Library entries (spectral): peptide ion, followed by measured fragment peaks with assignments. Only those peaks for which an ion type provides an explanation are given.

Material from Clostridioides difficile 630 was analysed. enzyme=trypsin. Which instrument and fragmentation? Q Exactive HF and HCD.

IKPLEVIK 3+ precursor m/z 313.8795
[102.056, 89] = imm. E; [129.103, 999] = y1-18; [130.087, 489] = y1-17;
[147.113, 735] = y1; [183.149, 217] = internal PL-28; [185.165, 147] = internal VI-28;
[201.123, 26] = internal EV-28; [211.144, 166] = internal PL; [213.161, 48] = internal VI;
[225.160, 52] = b2-17; [226.155, 65] = internal KP; [229.119, 66] = internal EV;
[242.186, 77] = b2; [243.133, 57] = internal LE; [260.197, 309] = y2;
[311.244, 177] = a3; [321.229, 22] = b3-18; [339.240, 51] = b3;
[340.187, 279] = internal PLE; [340.721, 43] = b6^2; [342.203, 70] = internal LEV;
[349.726, 66] = y6^2; [359.265, 174] = y3; [404.770, 26] = y7-18^2;
[405.262, 112] = y7-17^2; [413.774, 105] = y7^2; [439.256, 240] = internal PLEV;
[468.283, 69] = internal KPLE; [470.298, 111] = y4-18; [488.307, 122] = y4;
[552.342, 62] = internal PLEVI; [601.393, 106] = y5; [680.433, 138] = b6;
[698.447, 360] = y6
Probability correct: 99%

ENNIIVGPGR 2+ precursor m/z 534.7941
[102.055, 129] = a1; [175.119, 146] = y1; [226.082, 143] = b2-18;
[244.093, 228] = b2; [312.167, 71] = y3-17; [329.193, 85] = y3;
[340.125, 339] = b3-18; [341.111, 71] = b3-17; [358.134, 220] = b3;
[369.189, 91] = y4-17; [386.214, 602] = y4; [453.210, 100] = b4-18;
[485.283, 744] = y5; [598.368, 999] = y6; [711.450, 182] = y7;
[825.496, 180] = y8
Probability correct: 99%